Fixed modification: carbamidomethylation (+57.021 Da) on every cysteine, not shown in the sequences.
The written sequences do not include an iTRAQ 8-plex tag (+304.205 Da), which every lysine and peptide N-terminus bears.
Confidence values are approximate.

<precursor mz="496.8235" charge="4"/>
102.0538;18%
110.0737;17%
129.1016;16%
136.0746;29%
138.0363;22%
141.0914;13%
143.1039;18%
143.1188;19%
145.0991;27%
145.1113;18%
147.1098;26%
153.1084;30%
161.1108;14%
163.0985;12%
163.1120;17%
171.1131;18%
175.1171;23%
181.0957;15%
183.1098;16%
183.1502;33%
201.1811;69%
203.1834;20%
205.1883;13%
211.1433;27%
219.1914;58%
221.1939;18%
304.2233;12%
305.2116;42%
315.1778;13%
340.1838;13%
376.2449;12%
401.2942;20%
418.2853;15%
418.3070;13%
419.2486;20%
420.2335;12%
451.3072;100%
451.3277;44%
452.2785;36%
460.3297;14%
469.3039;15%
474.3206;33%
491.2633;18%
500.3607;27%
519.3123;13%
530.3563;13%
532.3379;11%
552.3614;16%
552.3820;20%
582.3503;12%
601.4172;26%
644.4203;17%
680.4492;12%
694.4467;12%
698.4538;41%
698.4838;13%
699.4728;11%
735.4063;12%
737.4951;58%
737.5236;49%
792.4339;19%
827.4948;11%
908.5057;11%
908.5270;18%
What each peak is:
102.0538,immonium E
175.1171,y(1)
305.2116,cleaved tag
401.2942,y(3)
474.3206,b(3) 2+
500.3607,y(4)
519.3123,y(9) 2+
680.4492,y(6)-H2O
698.4538,y(6)
737.5236,b(1)
827.4948,y(7)
First choice: KPLPLEPTVLLR (0.99)
Modifications: only the fixed ones | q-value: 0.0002 | Order taken from the database: P2-L3, P4-L5, P7-T8

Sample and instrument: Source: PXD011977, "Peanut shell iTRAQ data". Species of origin: Arachis hypogaea. The sample: run type: fraction series; material: shell; extract: high-pH reversed-phase peptide fraction; itraq channels: mixed treatment conditions. The digest was prepared with trypsin. Instrument | TripleTOF 5600.